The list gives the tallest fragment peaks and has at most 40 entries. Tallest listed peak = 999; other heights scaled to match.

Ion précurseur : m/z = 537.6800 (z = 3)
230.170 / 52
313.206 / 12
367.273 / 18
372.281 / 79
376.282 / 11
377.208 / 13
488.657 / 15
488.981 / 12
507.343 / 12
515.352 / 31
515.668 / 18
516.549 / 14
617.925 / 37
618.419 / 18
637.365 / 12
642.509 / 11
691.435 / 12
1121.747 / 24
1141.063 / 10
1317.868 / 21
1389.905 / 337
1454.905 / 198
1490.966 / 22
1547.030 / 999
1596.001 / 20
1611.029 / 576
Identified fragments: [(376.282, "y1 +K(tmt)"), (367.273, "y2^2 +K(tmt)"), (1121.747, "y6"), (617.925, "y7^2 +I"), (377.208, "b1 +(tmt)-M(ox)"), (637.365, "b3 +IF"), (230.170, "whole tag")]
Candidate: (tmt)-M(ox)IFAGIK(tmt)K(tmt) (prob. 0.90)
Modified residues: a TMT 6/10/11-plex tag on the N-terminus, oxidation on M1, a TMT 6/10/11-plex tag on K7 and a TMT 6/10/11-plex tag on K8 | Calculated mass: 1610.0198 Da | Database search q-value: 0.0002 | Measured neutral mass: 1610.018 Da

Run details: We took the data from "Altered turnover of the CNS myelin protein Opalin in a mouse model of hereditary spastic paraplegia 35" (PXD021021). Sample species: Mus musculus. Sample details: material: brain myelin; mixed conditions: wild type and FA2H knockout at 6, 13 and 17 months. The digestion used trypsin. Instrument: LTQ Orbitrap Velos. These are deconvoluted peaks, so an ion of higher charge, the precursor included, can appear at its 1+ m/z.